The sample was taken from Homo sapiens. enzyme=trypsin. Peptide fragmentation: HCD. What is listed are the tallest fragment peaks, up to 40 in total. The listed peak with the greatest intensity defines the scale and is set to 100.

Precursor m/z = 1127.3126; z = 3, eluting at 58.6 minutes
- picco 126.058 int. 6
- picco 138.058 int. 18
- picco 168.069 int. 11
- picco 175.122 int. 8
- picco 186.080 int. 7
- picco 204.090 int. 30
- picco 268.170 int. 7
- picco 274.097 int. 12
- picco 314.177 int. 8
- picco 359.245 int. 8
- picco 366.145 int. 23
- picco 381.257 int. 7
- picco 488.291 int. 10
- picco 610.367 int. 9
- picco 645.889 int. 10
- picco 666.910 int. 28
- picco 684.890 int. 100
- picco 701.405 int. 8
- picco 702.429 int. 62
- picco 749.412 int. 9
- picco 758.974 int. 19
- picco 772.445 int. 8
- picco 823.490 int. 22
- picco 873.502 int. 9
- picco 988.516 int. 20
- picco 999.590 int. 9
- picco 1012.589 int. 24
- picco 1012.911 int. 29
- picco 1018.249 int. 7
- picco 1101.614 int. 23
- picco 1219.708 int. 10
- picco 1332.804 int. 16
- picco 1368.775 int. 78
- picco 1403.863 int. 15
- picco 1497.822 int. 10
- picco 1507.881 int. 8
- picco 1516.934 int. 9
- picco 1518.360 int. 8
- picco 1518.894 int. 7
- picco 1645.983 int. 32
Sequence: LPRLLLLDLSHNSLLALEPGILDTANVEALR (confidence 90%)
PTMs: none; Molecular formula: C152H259N41O45; Explained intensity: 42%
Labelled peaks: 175.122 y_1; 268.170 PGI internal; 314.177 ALE internal; 359.245 y_3; 381.257 PGIL internal; 488.291 y_4; 684.890 y_13++; 701.405 y_6; 749.412 y_14++; 772.445 y_7; 873.502 y_8; 988.516 y_9; 1101.614 y_10; 1368.775 y_13; 1497.822 y_14